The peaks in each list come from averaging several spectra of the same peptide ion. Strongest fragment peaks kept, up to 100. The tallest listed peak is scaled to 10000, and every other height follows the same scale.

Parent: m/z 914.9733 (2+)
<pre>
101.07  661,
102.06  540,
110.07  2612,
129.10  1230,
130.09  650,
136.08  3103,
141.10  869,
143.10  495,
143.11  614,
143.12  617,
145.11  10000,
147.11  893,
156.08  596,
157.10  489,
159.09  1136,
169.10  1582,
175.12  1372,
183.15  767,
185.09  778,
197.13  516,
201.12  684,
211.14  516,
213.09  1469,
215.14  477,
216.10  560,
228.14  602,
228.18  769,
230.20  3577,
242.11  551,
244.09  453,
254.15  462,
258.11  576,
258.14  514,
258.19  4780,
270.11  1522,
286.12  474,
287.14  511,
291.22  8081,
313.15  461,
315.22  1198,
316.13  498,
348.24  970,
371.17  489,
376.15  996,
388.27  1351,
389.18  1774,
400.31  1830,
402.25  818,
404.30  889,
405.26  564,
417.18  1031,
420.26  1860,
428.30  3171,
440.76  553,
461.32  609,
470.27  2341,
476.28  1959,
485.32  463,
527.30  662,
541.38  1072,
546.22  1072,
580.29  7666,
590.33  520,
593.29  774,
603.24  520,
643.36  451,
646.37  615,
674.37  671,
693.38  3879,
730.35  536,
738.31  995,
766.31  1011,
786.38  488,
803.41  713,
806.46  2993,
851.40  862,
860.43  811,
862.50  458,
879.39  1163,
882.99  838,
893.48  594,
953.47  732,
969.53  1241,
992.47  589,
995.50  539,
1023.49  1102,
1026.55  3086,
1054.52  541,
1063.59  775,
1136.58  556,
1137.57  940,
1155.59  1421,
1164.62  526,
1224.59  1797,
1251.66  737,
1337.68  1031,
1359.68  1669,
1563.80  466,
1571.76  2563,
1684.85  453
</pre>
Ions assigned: 291.22 is y1; 420.26 is y2; 580.29 is y3; 693.38 is y4; 806.46 is y5; 969.53 is y6; 1026.55 is y7; 1155.59 is y8; 1359.68 is y10; 1571.76 is y12; 786.38 is y12^2+; 258.19 is b1; 470.27 is b3; 527.30 is b4; 674.37 is b5; 803.41 is b6; 860.43 is b7; 1023.49 is b8; 1136.58 is b9; 402.25 is y2-H2O; 230.20 is a1; 646.37 is a5; 995.50 is a8; 185.09 is int. PD-CO; 213.09 is int. PD; 270.11 is int. PDG; 417.18 is int. PDGF; 546.22 is int. PDGFE; 603.24 is int. PDGFEG; 102.06 is E immonium; 136.08 is Y immonium; 145.11 is tag ion
Call: (itraq4)-LPDGFEGYLIC(cam)EK(itraq4)
Probability: 0.99
Modifications: an iTRAQ 4-plex tag on the N-terminus, carbamidomethylation on C11 and an iTRAQ 4-plex tag on K13; Order not fixed by the main ion series: P2-D3

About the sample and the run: Sample organism: Plasmodium falciparum. Peptide fragmentation: HCD.